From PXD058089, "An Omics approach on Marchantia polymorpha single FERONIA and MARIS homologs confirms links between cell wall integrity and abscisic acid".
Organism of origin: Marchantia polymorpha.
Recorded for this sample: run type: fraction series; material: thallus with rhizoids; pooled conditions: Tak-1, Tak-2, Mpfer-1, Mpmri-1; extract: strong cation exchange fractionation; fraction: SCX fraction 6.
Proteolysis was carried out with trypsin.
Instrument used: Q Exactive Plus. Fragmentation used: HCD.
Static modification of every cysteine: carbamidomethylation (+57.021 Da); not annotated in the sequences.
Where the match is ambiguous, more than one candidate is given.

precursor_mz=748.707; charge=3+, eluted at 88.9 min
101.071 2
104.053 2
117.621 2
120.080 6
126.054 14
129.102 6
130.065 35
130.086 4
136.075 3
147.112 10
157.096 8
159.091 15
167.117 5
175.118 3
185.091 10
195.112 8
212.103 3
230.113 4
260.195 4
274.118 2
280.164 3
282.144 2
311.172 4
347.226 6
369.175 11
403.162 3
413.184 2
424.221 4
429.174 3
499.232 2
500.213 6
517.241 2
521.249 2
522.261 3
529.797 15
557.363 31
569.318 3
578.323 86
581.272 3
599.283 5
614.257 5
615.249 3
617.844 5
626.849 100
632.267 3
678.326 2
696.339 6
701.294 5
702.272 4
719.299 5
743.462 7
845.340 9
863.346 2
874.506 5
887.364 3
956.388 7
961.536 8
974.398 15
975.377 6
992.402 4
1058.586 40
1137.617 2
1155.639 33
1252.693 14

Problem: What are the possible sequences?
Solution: QTVGMDSWSPPPSMSVPLSLK, very strong

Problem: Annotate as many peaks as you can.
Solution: 626.849 = y12++, 578.323 = y11++, 1058.586 = y10+, 1155.639 = y11+, 557.363 = y5+, 974.398 = b9-H2O+, 529.797 = y10++, 159.091 = imm W, 1252.693 = y12+, 369.175 = b4-NH3+, 147.112 = y1+, 185.091 = int SP, 157.096 = int VG, 195.112 = int PP, 961.536 = y9+, 743.462 = y7+, 975.377 = b9-NH3+, 129.102 = y1-H2O+, 500.213 = b5-NH3+, 347.226 = y3+, 167.117 = int PP-CO, 614.257 = b6-H2O+, 719.299 = b7+, 874.506 = y8+, 617.844 = y12-H2O++, 701.294 = b7-H2O+, 599.283 = int PPSMSV, 702.272 = b7-NH3+, 992.402 = b9+, 130.086 = y1-NH3+, 230.113 = b2+, 260.195 = y2+, 311.172 = b3-H2O+, 212.103 = b2-H2O+, 632.267 = b6+, 403.162 = int VGMD, 569.318 = y11-H2O++, 887.364 = b8-H2O+, 274.118 = int SW, 101.071 = a1+, 282.144 = int SPP, 104.053 = imm M, 499.232 = b5-H2O+, 517.241 = b5+, 413.184 = int PPSM

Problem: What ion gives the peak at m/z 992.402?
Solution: Peak m/z 992.402 -> b9+: the first 9 residues (QTVGMDSWS), charge 1+.